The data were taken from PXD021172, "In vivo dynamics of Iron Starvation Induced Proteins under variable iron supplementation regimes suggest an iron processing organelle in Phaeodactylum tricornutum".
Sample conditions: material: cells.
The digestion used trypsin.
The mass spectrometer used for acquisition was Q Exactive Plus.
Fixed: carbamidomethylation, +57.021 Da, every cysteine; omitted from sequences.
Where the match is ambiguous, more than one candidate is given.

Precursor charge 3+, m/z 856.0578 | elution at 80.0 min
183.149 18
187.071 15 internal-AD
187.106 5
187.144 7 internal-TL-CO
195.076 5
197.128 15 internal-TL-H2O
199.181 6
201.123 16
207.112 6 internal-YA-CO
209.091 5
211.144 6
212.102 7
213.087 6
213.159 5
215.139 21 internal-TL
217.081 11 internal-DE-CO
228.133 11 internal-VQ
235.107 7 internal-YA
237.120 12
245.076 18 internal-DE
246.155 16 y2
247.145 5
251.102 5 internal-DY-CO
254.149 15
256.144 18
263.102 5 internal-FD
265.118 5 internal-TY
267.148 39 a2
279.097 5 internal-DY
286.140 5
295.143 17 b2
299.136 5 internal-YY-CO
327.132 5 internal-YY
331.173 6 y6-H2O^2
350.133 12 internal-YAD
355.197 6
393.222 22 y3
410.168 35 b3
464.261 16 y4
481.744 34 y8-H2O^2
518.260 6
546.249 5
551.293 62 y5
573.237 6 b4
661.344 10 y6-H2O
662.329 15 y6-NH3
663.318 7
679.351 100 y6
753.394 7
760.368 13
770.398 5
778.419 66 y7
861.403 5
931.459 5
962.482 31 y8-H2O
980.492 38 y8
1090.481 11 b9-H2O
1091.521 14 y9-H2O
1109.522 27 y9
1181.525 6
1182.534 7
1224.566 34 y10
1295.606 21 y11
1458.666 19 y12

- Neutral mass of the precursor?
  Take the m/z, subtract 1.00728, multiply what remains by 3, and you get 2565.152 Da.

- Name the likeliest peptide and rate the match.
  FFDYYGTLTYADEW[Oxidation]VQSAFAR
Estimated confidence: very likely
Alternative assignments: nothing close

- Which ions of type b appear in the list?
  b2, b3 and b4.

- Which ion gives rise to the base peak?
  The identity of the m/z 679.351 peak is y6: the last 6 residues (QSAFAR), charge 1+.

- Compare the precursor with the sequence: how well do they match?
  The calculated value is m/z 856.0569, and the resulting error is +1.1 ppm.

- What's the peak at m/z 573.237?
  You are looking at b4 at m/z 573.237, which corresponds to the first 4 residues (FFDY), charge 1+.